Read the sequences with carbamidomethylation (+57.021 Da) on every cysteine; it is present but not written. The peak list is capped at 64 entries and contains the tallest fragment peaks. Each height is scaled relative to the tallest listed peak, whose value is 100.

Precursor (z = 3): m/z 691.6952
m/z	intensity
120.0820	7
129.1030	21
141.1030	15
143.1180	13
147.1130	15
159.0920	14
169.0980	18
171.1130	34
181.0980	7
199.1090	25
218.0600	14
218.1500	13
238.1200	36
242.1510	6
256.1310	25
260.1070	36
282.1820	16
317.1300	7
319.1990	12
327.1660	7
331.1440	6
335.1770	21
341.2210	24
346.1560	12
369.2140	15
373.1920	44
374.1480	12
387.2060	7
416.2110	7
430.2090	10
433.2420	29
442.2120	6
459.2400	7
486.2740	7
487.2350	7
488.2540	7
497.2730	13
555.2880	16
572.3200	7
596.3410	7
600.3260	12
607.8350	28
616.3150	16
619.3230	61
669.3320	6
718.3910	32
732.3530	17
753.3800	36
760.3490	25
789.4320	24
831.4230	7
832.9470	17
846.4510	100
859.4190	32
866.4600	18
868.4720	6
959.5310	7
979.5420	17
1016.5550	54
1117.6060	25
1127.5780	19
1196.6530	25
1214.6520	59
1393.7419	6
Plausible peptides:
- VCLLGCGVPTGLGAVWNTAK	near certain
Elemental formula: C91H149N25O26S2
Monoisotopic mass: 2072.0547 Da
Precursor error: +4.4 ppm
Intensity explained: 75%
Bond coverage: 16 of 19
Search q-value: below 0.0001
Precursor neutral mass: 2072.064 Da
Order taken from the database: V1-C2, G5-G7
Annotation:
y1-H2O 129.1030
int LG-CO 143.1180
y1 147.1130
W immonium 159.0920
int LG 171.1130
int PT-H2O 181.0980
int PT 199.1090
int GC 218.0600
y2 218.1500
int PTG-H2O 238.1200
int LGA 242.1510
int PTG 256.1310
b2 260.1070
int CGV 317.1300
y3 319.1990
int LGC 331.1440
int LGAV 341.2210
int PTGL 369.2140
b3 373.1920
int GCGV 374.1480
int CLL 387.2060
y4-NH3 416.2110
y4 433.2420
b4 486.2740
int PTGLGA 497.2730
y12²⁺ 607.8350
y5 619.3230
y6 718.3910
a7 732.3530
b7 760.3490
y7 789.4320
a8 831.4230
y8 846.4510
b8 859.4190
y9 959.5310
y10 1016.5550
y11 1117.6060
y12-H2O 1196.6530
y12 1214.6520

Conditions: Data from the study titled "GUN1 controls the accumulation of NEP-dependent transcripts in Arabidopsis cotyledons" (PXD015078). The analysed material came from Arabidopsis thaliana. Sample details: strain: Col-0; genotype: wild type; material: seedlings (cotyledons); treatment: none (no lincomycin); time: 6 days after sowing; extract: soluble protein fraction. The protease here was trypsin. Run on Q Exactive.